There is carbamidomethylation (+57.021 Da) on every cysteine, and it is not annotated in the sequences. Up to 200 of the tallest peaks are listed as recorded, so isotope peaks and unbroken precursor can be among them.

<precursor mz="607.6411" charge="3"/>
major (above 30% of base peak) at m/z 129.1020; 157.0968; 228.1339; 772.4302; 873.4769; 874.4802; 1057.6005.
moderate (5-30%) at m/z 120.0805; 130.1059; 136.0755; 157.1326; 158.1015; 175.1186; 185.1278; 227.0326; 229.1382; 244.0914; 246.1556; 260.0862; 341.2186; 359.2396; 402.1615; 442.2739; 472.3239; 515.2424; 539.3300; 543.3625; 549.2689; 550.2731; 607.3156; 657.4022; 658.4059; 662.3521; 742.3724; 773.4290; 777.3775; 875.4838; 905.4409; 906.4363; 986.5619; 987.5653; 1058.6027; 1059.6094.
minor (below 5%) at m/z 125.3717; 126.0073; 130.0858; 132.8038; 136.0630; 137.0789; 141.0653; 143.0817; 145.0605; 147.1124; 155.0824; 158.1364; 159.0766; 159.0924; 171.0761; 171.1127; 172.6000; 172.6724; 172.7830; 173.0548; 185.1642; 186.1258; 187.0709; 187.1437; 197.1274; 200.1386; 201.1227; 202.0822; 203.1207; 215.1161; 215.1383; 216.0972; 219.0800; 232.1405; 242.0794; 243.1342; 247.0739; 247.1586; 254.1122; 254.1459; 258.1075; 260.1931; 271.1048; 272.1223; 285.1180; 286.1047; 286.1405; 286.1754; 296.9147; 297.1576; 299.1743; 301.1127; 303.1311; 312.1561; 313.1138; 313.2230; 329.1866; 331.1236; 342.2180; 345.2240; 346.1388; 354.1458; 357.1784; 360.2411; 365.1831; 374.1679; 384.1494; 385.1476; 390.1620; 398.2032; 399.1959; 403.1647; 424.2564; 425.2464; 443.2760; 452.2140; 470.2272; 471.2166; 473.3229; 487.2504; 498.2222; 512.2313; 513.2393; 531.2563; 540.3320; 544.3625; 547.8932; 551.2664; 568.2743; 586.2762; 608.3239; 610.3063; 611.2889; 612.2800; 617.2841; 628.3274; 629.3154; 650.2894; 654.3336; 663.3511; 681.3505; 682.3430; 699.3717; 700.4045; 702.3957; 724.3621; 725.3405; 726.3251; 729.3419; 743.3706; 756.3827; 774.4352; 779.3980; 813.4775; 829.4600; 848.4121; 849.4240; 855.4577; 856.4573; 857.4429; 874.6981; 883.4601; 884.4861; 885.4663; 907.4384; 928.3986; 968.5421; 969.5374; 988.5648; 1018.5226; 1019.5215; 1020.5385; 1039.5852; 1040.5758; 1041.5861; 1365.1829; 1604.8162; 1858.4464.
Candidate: (+43.01)-LASTNSSVLGADLPSSMK
Estimated probability: 0.90
Runners-up: -
Calculated mass: 1819.8986 Da
Precursor error: +1.6 ppm
Intensity explained: 37%
Bond coverage: 12 of 17
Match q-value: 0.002
From protein: Treacle protein (TCOF1, Q13428)
Observed mass: 1819.901 Da
Order taken from the database: S3-S6, S7-V8, S16-M17
Peak labels:
* 129.1020 = a_1+
* 228.1339 = b_2+
* 157.0968 = b_1+
* 549.2689 = y_5+
* 905.4409 = y_9+
* 229.1382 = b_2+ iso1
* 341.2186 = int VLGA
* 906.4363 = y_9+ iso1
* 662.3521 = y_6+
* 158.1015 = b_1+ iso1
* 130.1059 = a_1+ iso1
* 777.3775 = y_7+
* 550.2731 = y_5+ iso1
* 244.0914 = int GAD
* 1018.5226 = y_10+
* 147.1124 = y_1+
* 848.4121 = y_8+
* 1019.5215 = y_10+ iso1
* 617.2841 = b_6+
* 357.1784 = int LGAD
* 907.4384 = y_9+ iso2
* 403.1647 = int PSSM
* 663.3511 = y_6+ iso1
* 200.1386 = a_2+
* 365.1831 = y_3+
* 303.1311 = int STN
* 130.0858 = y_1-NH3+
* 398.2032 = b_4-H2O+
* 254.1122 = int PSS-H2O
* 531.2563 = y_5-H2O+
* 452.2140 = y_4+
* 297.1576 = b_3-H2O+
* 374.1679 = int ASTN
* 272.1223 = int PSS
* 390.1620 = int STNS
* 285.1180 = int STN-H2O

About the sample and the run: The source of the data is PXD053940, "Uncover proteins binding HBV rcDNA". Derived from Homo sapiens. Experimental condition: strain: HepG2-NTCP-K7; material: cell extract; time: 5 min; extract: streptavidin bead pull-down, urea elution. Proteolysis was carried out with trypsin. Precursors were fragmented using HCD; instrument: Orbitrap Exploris 480.